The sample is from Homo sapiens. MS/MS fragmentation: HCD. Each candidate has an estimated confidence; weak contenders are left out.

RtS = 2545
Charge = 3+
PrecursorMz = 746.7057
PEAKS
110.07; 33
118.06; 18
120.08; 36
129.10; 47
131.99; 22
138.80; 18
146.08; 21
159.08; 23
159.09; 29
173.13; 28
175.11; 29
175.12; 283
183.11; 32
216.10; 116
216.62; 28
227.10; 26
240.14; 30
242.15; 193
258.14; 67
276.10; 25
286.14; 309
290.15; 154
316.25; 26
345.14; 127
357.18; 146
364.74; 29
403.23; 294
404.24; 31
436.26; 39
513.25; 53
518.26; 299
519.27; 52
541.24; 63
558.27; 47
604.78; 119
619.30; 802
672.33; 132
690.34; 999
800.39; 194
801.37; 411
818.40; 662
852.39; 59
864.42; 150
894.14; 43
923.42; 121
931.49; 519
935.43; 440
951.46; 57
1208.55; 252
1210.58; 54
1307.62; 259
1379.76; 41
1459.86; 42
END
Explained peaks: y6 = 690.34 | y5 = 619.30 | y7 = 818.40 | y8 = 931.49 | y7-NH3 = 801.37 | b3 = 286.14 | y4 = 518.26 | y3 = 403.23 | y1 = 175.12 | b13 = 1307.62 | b12 = 1208.55 | y7-H2O = 800.39 | int. LQ = 242.15 | y2 = 290.15 | b9 = 864.42 | b4 = 357.18 | y6-H2O = 672.33 | int. SQE = 345.14 | b12 2+ = 604.78 | int. SQ = 216.10 | a3 = 258.14 | b10 = 951.46 | immonium H = 110.07 | int. AS = 159.08
Peptide matches:
#1 DGLASSHPVSQEVLQATDIDR - 0.99
PTMs: none | Theoretical neutral mass: 2237.0924 Da | Precursor error: +1.3 ppm | Bonds covered: 13 of 20 | Organism: Homo sapiens